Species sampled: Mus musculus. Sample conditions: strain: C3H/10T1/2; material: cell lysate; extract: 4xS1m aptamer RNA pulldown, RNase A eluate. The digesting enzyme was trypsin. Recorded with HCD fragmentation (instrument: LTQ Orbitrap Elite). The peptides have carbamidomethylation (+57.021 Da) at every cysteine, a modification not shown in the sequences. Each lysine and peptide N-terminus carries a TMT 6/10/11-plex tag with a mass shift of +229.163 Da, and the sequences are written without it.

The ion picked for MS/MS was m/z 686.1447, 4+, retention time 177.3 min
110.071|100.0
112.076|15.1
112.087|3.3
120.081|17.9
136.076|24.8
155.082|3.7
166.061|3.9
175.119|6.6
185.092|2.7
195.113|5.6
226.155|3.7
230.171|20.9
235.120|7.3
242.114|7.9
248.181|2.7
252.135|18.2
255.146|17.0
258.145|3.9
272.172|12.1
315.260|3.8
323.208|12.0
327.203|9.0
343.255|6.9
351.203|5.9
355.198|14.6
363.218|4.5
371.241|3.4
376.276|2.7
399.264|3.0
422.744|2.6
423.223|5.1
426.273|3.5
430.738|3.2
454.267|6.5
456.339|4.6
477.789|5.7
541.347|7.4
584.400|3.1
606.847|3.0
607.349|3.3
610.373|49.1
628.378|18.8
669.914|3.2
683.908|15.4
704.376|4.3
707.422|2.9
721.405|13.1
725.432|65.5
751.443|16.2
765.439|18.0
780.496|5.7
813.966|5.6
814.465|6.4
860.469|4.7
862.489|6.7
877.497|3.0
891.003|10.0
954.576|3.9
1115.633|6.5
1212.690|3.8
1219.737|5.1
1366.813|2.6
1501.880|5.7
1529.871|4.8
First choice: LLQGRPPLDFYPPGVHPSGLVPR
Confidence: secure
Explained intensity: 84%
From protein: Protein PRRC2A (Prrc2a, Q7TSC1)
Residues: 734-756
Organism: Mus musculus
Peak labels: y1 = 175.119 | y2 = 272.172 | y3 = 371.241 | y5 = 541.347 | y6 = 628.378 | y7 = 725.432 | y7^2+ = 363.218 | y8 = 862.489 | y11 = 1115.633 | y12 = 1212.690 | y12^2+ = 606.847 | b1 = 343.255 | b2 = 456.339 | b3 = 584.400 | b5^2+ = 399.264 | b9 = 1219.737 | b9^2+ = 610.373 | b10 = 1366.813 | b10^2+ = 683.908 | b11 = 1529.871 | b11^2+ = 765.439 | b12^2+ = 813.966 | b14^2+ = 891.003 | y2-NH3 = 255.146 | y7-H2O = 707.422 | y8-H2O^2+ = 422.744 | b5-NH3 = 780.496 | a1 = 315.260 | a11 = 1501.880 | int PG = 155.082 | int PS = 185.092 | int PP = 195.113 | int HP = 235.120 | int PSG = 242.114 | int PPG = 252.135 | int SGL = 258.145 | int PPGV = 351.203 | int PSGL = 355.198 | int PPLD = 423.223 | int PSGLV = 454.267 | immonium H = 110.071 | immonium R-NH3 = 112.087 | immonium F = 120.081 | immonium Y = 136.076 | tag ion = 230.171 | y12^2+ M+1 = 607.349 | b12^2+ M+1 = 814.465